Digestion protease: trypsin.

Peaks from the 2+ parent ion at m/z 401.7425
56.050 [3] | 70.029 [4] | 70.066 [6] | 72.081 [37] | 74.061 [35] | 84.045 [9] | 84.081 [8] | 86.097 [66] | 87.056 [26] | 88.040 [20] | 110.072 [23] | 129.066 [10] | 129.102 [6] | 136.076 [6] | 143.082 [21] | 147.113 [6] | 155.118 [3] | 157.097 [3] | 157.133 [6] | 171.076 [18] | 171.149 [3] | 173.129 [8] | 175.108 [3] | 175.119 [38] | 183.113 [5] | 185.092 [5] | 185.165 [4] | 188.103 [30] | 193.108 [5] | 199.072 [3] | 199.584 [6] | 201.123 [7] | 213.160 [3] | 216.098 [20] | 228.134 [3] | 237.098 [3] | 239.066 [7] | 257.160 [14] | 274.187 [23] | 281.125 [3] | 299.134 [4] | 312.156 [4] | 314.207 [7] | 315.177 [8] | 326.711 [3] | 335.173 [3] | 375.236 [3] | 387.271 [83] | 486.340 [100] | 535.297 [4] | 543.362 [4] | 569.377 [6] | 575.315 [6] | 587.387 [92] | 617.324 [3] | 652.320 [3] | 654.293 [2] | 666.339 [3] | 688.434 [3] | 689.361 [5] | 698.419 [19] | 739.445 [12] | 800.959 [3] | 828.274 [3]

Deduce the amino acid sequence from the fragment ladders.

Precursor m/z 401.7425 at 2+ works out to 801.470 Da neutral mass.

y ladder, read from the C-terminal end, beginning with water plus a proton (19.018):
y1 175.119: +156.101 = R
y2 274.187: +99.068 = V
y3 387.271: +113.084 = L/I
y4 486.340: +99.069 = V
y5 587.387: +101.047 = T
y6 688.434: +101.047 = T
The last y ion falls 114.04 short of MH+, which corresponds to N

matched_peptide = NTTVIVR; calculated_mass = 801.471 Da. The masses do not tell L from I, so that choice is not read from the ladders.

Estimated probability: 99%
Ion assignments: [(486.340, "y4"), (587.387, "y5"), (387.271, "y3"), (86.097, "Imm-L/I"), (175.119, "y1"), (72.081, "Imm-V"), (74.061, "Imm-T"), (188.103, "a2"), (87.056, "a1"), (274.187, "y2"), (216.098, "b2"), (257.160, "y2-17"), (173.129, "int. TV-28"), (201.123, "int. TV"), (314.207, "int. TVI"), (569.377, "y5-18"), (183.113, "int. TV-18"), (299.134, "b3-18"), (185.165, "int. VI-28"), (213.160, "int. VI"), (688.434, "y6"), (199.072, "b2-17")]